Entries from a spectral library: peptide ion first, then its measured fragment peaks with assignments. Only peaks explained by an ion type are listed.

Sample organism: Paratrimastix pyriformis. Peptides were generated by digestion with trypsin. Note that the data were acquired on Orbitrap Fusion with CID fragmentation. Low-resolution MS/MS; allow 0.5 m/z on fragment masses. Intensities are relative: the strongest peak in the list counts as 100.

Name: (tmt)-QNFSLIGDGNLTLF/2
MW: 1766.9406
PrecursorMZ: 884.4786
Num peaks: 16
380.33 10 y3
619.24 16 b3
647.20 10 y6-NH3
706.28 18 b4
761.36 9 y7-H2O
818.33 16 y8-H2O
819.45 36 b5
820.62 6 b5 isotope
836.55 63 y8
875.49 19 prec-H2O(2+)
932.59 100 b6
933.49 17 b6 isotope
949.41 25 y9
1104.63 18 b8
1388.92 31 b11
1489.79 16 b12
ID confidence: almost certain

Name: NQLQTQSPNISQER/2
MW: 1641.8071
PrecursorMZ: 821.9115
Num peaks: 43
243.16 7 b2
304.23 4 y2
339.29 3 b3-NH3
356.21 19 b3
357.02 1 b3 isotope
432.22 6 y3
467.26 3 b4-NH3
484.26 14 b4
519.29 57 y4
520.29 3 y4 isotope
567.34 7 b5-H2O
585.29 12 b5
632.27 6 y5
691.91 9 y12-H2O(2+)
695.33 14 b6-H2O
700.86 16 y12(2+)
713.43 23 b6
714.44 1 b6 isotope
746.25 2 y6
765.38 8 y13(2+)
782.45 16 b7-H2O
800.36 26 b7
801.55 2 b7 isotope
813.01 44 prec-H2O(2+)
843.60 86 y7
930.54 100 y8
1011.50 2 b9
1041.62 5 y9-NH3
1058.71 32 y9
1106.58 9 b10-H2O
1107.55 9 b10-NH3
1108.44 2 b10-NH3 isotope
1124.75 33 b10
1141.67 3 y10-H2O
1159.81 65 y10
1211.76 4 b11
1269.71 4 y11-H2O
1287.76 28 y11
1288.81 4 y11 isotope
1339.87 3 b12
1382.90 2 y12-H2O
1400.81 19 y12
1468.83 3 b13
ID confidence: almost certain